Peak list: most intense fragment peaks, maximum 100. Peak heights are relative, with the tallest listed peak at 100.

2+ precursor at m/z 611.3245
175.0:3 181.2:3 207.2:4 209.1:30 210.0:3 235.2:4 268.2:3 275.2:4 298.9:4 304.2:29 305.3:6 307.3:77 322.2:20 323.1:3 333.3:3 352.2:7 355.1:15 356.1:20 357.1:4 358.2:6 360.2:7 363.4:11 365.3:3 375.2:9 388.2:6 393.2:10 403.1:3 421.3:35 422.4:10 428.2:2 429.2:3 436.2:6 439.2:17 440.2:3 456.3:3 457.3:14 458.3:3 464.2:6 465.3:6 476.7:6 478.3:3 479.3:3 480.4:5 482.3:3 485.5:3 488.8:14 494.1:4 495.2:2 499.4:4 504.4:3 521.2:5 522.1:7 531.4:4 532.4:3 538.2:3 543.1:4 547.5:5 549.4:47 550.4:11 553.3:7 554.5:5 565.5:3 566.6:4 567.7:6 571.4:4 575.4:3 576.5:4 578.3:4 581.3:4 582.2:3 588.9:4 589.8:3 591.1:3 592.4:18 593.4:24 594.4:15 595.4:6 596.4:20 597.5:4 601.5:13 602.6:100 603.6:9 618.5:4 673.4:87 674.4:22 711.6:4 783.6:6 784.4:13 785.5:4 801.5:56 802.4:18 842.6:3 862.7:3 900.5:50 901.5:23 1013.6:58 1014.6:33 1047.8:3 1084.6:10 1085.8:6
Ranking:
1) HALVQPSENAR - 99%
Error: +6.8 ppm
Matched intensity: 58%
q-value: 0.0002
Neutral mass: 1220.634 Da
Residues whose order the peaks leave open: P6-E8, A10-R11
Ion assignments: 360.2 -> y3, 673.4 -> y6, 801.5 -> y7, 900.5 -> y8, 1013.6 -> y9, 1084.6 -> y10, 209.1 -> b2, 322.2 -> b3, 421.3 -> b4, 549.4 -> b5, 488.8 -> b9^2, 784.4 -> y7-17, 304.2 -> b3-18, 531.4 -> b5-18, 181.2 -> a2, 393.2 -> a4, 602.6 -> p-18^2, 422.4 -> b4 13C, 550.4 -> b5 13C, 674.4 -> y6 13C, 785.5 -> y7-17 13C, 802.4 -> y7 13C, 901.5 -> y8 13C, 1014.6 -> y9 13C, 1085.8 -> y10 13C

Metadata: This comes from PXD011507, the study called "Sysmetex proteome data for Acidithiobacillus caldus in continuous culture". The sample comes from Acidithiobacillus caldus. Sample conditions: strain: DSM 8584; genome: GCF_000175575.2; setting: axenic continuous culture, 38 °C; medium: Mackintosh basal salt medium with 5 mM potassium tetrathionate, pH 2.0. Protease: trypsin. These are CID spectra acquired on LTQ Orbitrap Elite. The fragment scans are low resolution (about ±0.5 m/z).